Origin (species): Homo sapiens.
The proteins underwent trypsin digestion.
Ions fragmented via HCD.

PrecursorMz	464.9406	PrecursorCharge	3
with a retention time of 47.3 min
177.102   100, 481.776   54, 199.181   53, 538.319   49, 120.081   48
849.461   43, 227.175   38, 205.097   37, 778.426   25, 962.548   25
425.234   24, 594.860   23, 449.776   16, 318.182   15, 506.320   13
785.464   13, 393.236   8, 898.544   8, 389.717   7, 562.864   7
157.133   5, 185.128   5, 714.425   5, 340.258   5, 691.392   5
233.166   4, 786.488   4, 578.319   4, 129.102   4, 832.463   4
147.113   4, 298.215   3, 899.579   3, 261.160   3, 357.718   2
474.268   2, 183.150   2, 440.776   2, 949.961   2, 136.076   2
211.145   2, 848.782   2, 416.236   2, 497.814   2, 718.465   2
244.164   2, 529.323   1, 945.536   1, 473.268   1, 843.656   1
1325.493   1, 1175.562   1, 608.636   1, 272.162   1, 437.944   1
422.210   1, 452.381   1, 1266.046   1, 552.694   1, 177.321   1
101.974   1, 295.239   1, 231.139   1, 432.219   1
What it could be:
- GFLLLASLRQM[+15.9949]K, very high, 99%
PTMs: oxidation on M11
Elemental formula: C63H109N17O16S
Mass error: +2.9 ppm
Source protein: Thrombospondin-1 (THBS1, P07996)
Measured neutral mass: 1391.800 Da
Annotated peaks:
a2: 177.102
y8^2+: 481.776
int(LL-28): 199.181
y9^2+: 538.319
imm F: 120.081
y7: 849.461
int(LL): 227.175
b2: 205.097
y6: 778.426
y8: 962.548
y7^2+: 425.234
y10^2+: 594.860
y8-64^2+: 449.776
b3: 318.182
y9-64^2+: 506.320
y7-64: 785.464
y7-64^2+: 393.236
y8-64: 898.544
y6^2+: 389.717
y10-64^2+: 562.864
int(LA-28): 157.133
int(LA): 185.128
y6-64: 714.425
int(LLL): 340.258
y5: 691.392
int(FL-28): 233.166
y1-18: 129.102
y1: 147.113
int(LLA): 298.215
int(FL): 261.160
y6-64^2+: 357.718
y8-17^2+: 473.268
int(LAS): 272.162
y3: 422.210